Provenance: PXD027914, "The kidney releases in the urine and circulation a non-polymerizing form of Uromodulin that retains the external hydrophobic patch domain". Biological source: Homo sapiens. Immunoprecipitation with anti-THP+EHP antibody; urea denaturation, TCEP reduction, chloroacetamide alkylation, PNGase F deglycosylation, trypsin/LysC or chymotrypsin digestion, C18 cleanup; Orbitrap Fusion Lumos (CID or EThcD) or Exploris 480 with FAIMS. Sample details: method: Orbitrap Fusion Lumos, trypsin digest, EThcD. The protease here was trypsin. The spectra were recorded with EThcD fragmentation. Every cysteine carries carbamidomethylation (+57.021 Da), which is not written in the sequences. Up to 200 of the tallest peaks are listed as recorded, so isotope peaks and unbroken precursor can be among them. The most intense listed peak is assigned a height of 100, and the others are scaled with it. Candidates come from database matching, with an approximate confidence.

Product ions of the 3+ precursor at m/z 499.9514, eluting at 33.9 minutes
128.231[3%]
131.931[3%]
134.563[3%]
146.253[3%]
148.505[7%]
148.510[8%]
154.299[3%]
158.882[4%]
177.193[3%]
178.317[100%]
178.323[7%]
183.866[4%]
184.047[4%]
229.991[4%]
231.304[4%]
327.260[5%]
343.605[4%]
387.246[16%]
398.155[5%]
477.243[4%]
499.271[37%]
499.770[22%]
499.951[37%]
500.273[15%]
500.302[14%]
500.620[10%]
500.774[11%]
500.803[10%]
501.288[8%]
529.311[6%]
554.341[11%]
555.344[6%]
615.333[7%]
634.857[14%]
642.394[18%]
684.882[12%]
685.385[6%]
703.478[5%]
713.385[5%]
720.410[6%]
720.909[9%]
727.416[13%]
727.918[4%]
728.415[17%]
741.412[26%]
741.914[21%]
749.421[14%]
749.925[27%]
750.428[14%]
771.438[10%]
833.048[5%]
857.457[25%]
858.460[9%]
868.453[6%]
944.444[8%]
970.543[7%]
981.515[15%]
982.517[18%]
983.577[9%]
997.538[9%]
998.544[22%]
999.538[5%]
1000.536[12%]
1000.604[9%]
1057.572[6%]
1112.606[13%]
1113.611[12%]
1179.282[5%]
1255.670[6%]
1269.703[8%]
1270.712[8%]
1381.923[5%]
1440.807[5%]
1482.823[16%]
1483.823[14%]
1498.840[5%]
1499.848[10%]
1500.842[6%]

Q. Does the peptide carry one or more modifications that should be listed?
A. No, there is none to report.

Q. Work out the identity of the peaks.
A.
mz,ion
529.311,z5
642.394,z6 +L
771.438,z7 +E
1112.606,z10 +NNL
634.857,z11^2 +R
387.246,c3 +VNR
615.333,c5 +NN
857.457,c7 +LE
970.543,c8 +L
1057.572,c9 +S
1255.670,c11 +TP
684.882,c12^2 +L
1113.611,z10+H
499.951,prec^3
749.421,prec^2
685.385,c12^2 13C
858.460,c7 13C

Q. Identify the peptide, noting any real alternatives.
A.
1. VNRNNLELSTPLK | 0.99

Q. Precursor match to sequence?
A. That is an error of +0.9 ppm, since the calculated m/z is 499.9510.

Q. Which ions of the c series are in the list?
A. c3, c5, c7, c8, c9, c11 and c12.